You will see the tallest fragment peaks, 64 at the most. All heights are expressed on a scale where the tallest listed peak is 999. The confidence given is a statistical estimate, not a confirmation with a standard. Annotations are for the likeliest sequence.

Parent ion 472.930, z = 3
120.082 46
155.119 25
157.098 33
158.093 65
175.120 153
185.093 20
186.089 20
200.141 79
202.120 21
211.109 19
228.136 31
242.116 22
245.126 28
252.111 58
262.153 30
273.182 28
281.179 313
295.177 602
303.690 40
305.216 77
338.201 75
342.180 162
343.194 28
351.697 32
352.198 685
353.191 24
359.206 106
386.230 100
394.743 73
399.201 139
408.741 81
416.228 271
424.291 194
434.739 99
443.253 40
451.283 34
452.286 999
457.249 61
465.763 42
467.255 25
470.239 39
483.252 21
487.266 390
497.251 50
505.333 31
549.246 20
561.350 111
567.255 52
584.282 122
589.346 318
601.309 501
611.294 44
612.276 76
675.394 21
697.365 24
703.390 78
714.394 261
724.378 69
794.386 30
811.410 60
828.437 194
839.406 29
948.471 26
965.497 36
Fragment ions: [(452.286, "b1+"), (352.198, "b3++"), (295.177, "b2++"), (601.309, "y6+"), (487.266, "y5+"), (589.346, "b2+"), (416.228, "y4+"), (714.394, "y7+"), (424.291, "a1+"), (828.437, "y8+"), (342.180, "y3-NH3+"), (175.120, "y1+"), (399.201, "y4-NH3+"), (584.282, "y6-NH3+"), (561.350, "a2+"), (359.206, "y3+"), (408.741, "b4++"), (200.141, "int. NL-CO"), (703.390, "b3+"), (305.216, "tag ion"), (158.093, "y1-NH3+"), (457.249, "b5-NH3++"), (811.410, "y8-NH3+"), (252.111, "int. HN"), (120.082, "immonium F"), (465.763, "b5++"), (470.239, "y5-NH3+"), (965.497, "y9+"), (157.098, "int. PS-CO"), (228.136, "int. NL"), (262.153, "y2+"), (245.126, "y2-NH3+"), (343.194, "b3-H2O++"), (948.471, "y9-NH3+"), (467.255, "parent-NH3+++"), (697.365, "y7-NH3+"), (242.116, "int. GPS"), (483.252, "y9++"), (675.394, "a3+"), (185.093, "int. PS"), (186.089, "int. NA")]
Sequence: [TMTpro]-FHNLNAGPSR, probability 0.99
Modified residues: a TMTpro tag on the N-terminus | Calculated mass: 1415.7594 Da | Cleavages seen: 9 of 9 | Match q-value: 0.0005 | Protein: Glycerol-3-phosphate dehydrogenase, mitochondrial (Gpd2, Q64521) | Residues: 454-463

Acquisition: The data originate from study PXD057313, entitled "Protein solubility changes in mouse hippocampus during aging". The sample was taken from Mus musculus. Digest: trypsin. MS/MS on Orbitrap Exploris 480, fragmentation by HCD.